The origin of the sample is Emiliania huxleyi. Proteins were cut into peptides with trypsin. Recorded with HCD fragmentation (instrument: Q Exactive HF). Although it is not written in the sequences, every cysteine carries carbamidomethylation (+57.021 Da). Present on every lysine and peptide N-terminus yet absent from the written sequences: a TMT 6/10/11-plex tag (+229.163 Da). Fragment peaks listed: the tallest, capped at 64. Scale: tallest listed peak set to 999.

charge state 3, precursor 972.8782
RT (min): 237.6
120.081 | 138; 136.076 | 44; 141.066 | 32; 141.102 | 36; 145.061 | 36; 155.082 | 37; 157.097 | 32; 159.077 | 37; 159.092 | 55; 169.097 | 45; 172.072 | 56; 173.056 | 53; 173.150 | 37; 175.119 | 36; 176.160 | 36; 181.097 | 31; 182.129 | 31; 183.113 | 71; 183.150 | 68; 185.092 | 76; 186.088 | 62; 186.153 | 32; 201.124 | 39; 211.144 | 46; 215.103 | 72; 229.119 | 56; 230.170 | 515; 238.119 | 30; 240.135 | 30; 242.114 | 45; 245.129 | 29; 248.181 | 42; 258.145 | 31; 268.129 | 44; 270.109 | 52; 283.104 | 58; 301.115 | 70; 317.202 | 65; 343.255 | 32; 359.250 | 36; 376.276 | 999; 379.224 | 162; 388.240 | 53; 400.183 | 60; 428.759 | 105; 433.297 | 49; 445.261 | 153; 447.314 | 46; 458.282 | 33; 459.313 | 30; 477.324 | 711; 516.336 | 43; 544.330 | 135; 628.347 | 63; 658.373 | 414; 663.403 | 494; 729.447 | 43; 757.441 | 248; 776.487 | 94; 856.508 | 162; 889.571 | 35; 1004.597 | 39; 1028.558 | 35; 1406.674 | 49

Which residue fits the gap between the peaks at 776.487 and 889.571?
The separation is 113.084, consistent with leucine or isoleucine (L/I) at residue mass 113.084.

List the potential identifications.
1) SAGVNVVDGQVDATTGVLDLLWTK - near certain

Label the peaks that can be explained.
141.07 int(TG-H2O), 145.06 int(DG-CO), 157.10 int(GV), 159.08 int(TG), 159.09 imm W, 173.06 int(DG), 186.09 int(GQ), 201.12 int(LD-CO), 215.10 int(VD), 229.12 int(LD), 230.17 cleaved tag, 240.14 int(TGV-H2O), 258.15 int(TGV), 301.12 int(DGQ), 317.20 b1, 359.25 y1-NH3, 376.28 y1, 388.24 b2, 400.18 int(VDGQ), 445.26 b3, 459.31 y2-H2O, 477.32 y2, 516.34 a4, 544.33 b4, 658.37 b5, 663.40 y3, 729.45 a6, 757.44 b6, 776.49 y4, 856.51 b7, 889.57 y5, 1004.60 y6, 1028.56 b9

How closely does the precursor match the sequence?
The m/z calculates to 972.8743, so the error is +4.0 ppm.

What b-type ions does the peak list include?
b1, b2, b3, b4, b5, b6, b7 and b9.